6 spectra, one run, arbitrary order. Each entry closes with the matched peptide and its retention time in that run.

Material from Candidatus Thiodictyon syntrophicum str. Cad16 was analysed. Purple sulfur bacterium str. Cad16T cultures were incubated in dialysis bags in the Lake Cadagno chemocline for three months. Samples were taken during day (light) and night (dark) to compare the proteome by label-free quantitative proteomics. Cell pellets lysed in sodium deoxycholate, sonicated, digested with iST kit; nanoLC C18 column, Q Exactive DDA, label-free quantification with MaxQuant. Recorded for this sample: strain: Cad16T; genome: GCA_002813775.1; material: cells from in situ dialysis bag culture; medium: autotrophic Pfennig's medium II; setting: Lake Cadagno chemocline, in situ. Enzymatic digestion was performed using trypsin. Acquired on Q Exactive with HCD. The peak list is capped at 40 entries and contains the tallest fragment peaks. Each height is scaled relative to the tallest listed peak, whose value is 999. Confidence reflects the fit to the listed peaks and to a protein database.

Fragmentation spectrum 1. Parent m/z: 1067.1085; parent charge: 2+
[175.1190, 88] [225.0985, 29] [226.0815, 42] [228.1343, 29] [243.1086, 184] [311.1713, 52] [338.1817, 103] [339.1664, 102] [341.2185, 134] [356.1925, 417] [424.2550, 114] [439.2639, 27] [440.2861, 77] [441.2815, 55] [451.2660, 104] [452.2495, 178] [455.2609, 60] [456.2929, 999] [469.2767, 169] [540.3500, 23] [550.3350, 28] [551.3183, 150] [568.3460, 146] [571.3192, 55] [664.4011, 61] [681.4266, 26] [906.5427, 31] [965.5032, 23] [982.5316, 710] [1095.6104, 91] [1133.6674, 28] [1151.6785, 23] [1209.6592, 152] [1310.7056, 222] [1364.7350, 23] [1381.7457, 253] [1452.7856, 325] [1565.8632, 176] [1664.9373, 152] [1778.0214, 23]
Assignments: 456.2929: y4, 982.5316: y9, 356.1925: b3, 1452.7856: y14, 1381.7457: y13, 1310.7056: y12, 243.1086: b2, 452.2495: b4-NH3, 1565.8632: y15, 469.2767: b4, 1209.6592: y11, 1664.9373: y16, 551.3183: b5-NH3, 568.3460: b5, 341.2185: int. NLI, 451.2660: b4-H2O, 338.1817: b3-H2O, 339.1664: b3-NH3, 1095.6104: y10, 175.1190: y1, 440.2861: int. NLIV, 664.4011: b6-NH3, 571.3192: y5, 441.2815: a4, 226.0815: b2-NH3, 906.5427: b9-H2O, 228.1343: int. NL, 225.0985: b2-H2O, 550.3350: b5-H2O, 1133.6674: b11-H2O, 439.2639: y4-NH3, 681.4266: b6, 1778.0214: y17, 540.3500: a5, 1151.6785: b11, 965.5032: y9-NH3
Suggested sequence: QNLIVIAATNIPNSIDPALR
How sure: near certain, 99%
Retention time: 91.8 min

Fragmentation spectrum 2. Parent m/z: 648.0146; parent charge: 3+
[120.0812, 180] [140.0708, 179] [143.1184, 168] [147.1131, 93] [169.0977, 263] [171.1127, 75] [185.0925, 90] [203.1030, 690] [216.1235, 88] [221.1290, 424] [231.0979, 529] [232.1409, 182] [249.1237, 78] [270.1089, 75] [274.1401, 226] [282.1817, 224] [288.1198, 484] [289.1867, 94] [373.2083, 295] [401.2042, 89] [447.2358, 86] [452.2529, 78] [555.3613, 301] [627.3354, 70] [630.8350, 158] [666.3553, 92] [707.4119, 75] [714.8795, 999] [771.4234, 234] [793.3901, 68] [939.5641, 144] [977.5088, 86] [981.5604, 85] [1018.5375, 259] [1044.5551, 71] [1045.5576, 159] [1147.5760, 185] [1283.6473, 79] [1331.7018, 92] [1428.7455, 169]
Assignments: 714.8795: y14^2+, 203.1030: a2, 231.0979: b2, 288.1198: b3, 373.2083: a4, 169.0977: int. PA, 1018.5375: y10, 771.4234: y15^2+, 282.1817: int. IPA, 1147.5760: y11, 1428.7455: y14, 143.1184: int. GI-CO, 630.8350: y12^2+, 289.1867: y3, 147.1131: y1, 666.3553: y13^2+, 1331.7018: y13, 401.2042: b4, 452.2529: y4, 171.1127: int. GI, 707.4119: y7, 270.1089: b3-H2O
Suggested sequence: TEGIIPALESSHALAYAAK
How sure: near certain, 99%
Retention time: 67.3 min

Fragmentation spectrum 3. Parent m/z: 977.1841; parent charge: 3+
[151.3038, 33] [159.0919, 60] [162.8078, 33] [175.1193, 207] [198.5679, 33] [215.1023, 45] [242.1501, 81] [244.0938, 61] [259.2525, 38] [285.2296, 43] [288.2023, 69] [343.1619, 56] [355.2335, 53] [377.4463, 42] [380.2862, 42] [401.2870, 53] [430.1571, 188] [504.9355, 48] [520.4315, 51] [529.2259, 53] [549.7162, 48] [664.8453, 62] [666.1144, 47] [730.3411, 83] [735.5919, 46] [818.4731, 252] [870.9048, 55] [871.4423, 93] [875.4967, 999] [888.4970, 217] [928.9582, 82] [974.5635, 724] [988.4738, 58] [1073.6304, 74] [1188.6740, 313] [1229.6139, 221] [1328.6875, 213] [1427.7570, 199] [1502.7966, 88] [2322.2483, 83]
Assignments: 875.4967: y8, 974.5635: y9, 818.4731: y7, 1229.6139: b12, 888.4970: b9, 1328.6875: b13, 175.1193: y1, 1427.7570: b14, 430.1571: int. DQAD, 871.4423: b17^2+, 1502.7966: y14, 928.9582: b18^2+, 242.1501: b3, 1073.6304: y10, 288.2023: y2, 664.8453: b13^2+, 244.0938: int. DQ, 343.1619: int. VDQ, 355.2335: b4, 401.2870: y3, 215.1023: int. VD
Suggested sequence: AAVLVHPEAPDEVVDQADVVGSTTQLIR
How sure: near certain, 99%
Retention time: 79.8 min

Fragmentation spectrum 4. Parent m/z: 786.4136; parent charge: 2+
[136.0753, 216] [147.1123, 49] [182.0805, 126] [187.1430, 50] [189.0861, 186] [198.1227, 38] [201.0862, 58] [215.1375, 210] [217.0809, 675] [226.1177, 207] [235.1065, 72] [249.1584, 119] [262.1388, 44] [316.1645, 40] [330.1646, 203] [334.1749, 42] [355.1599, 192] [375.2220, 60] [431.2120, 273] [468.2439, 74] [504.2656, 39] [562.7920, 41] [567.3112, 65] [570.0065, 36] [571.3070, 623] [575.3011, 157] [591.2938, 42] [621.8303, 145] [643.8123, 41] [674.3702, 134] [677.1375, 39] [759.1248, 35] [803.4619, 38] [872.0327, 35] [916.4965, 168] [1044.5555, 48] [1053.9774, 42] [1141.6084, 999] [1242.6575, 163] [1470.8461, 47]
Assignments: 1141.6084: y10, 217.0809: b2, 571.3070: y10^2+, 431.2120: b4, 215.1375: int. IT, 226.1177: int. PQ, 330.1646: b3, 355.1599: int. PQE, 189.0861: a2, 916.4965: y8, 1242.6575: y11, 575.3011: y5, 621.8303: y11^2+, 674.3702: y6, 468.2439: int. PQEI, 567.3112: int. PQEIV, 375.2220: y3, 201.0862: int. AE, 187.1430: int. IT-CO, 147.1123: y1, 1044.5555: y9, 262.1388: y2, 562.7920: y10-NH3^2+, 504.2656: y4, 198.1227: int. PQ-CO
Suggested sequence: SEITPQEIVAELDK
How sure: near certain, 99%
Retention time: 86.0 min

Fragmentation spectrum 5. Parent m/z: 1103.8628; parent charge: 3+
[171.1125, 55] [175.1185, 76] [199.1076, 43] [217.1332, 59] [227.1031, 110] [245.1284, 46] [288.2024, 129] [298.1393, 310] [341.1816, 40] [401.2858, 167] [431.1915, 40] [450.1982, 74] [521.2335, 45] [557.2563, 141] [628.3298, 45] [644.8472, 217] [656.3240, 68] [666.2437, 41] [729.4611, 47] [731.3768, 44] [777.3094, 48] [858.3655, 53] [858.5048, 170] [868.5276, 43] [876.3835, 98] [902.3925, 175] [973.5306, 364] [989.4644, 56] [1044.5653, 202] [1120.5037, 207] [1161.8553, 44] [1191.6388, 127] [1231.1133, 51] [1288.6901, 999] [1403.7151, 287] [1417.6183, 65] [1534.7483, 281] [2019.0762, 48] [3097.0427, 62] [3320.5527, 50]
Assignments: 1288.6901: y11, 973.5306: y8, 298.1393: int. PEA, 1403.7151: y12, 1534.7483: y13, 644.8472: y11^2+, 1120.5037: b10, 1044.5653: y9, 858.5048: y7, 401.2858: y3, 557.2563: int. PEASTA, 288.2024: y2, 1191.6388: y10, 227.1031: int. PE, 876.3835: b8, 175.1185: y1, 1417.6183: b13, 217.1332: int. PF-CO, 989.4644: b9, 171.1125: b2, 858.3655: b8-H2O, 777.3094: b7, 729.4611: y6, 245.1284: int. PF, 199.1076: int. PE-CO, 431.1915: int. DPFA
Suggested sequence: GIQESDM(ox)VLMPEASTAVMDPFADENTLIIR
How sure: near certain, 99%
Retention time: 95.0 min

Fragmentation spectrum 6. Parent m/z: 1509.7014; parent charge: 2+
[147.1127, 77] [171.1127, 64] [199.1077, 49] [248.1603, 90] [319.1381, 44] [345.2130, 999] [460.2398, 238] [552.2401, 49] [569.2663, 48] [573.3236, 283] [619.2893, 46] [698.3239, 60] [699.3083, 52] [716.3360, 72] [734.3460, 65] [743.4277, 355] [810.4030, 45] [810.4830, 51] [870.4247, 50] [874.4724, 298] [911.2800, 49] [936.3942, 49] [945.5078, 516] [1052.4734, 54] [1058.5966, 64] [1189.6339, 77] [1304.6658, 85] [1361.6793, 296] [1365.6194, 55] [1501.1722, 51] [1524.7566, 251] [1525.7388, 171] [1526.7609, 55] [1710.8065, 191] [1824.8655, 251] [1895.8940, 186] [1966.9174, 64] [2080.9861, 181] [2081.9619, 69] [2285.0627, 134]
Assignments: 345.2130: y3, 945.5078: y9, 743.4277: y7, 874.4724: y8, 1361.6793: y13, 573.3236: y5, 1524.7566: y14, 1824.8655: y17, 460.2398: y4, 1710.8065: y16, 1895.8940: y18, 2080.9861: y20, 2285.0627: y22, 248.1603: y2, 1304.6658: y12, 1189.6339: y11, 147.1127: y1, 716.3360: b8-H2O, 734.3460: b8, 1058.5966: y10, 1966.9174: y19, 171.1127: b2, 1365.6194: b15, 1052.4734: b11, 1501.1722: precursor-NH3^2+, 199.1077: int. PT, 569.2663: b7-H2O, 319.1381: int. GNF
Suggested sequence: VASGTGNFGFNAANGEYGDMIAMGILDPTK
How sure: near certain, 99%
Retention time: 94.1 min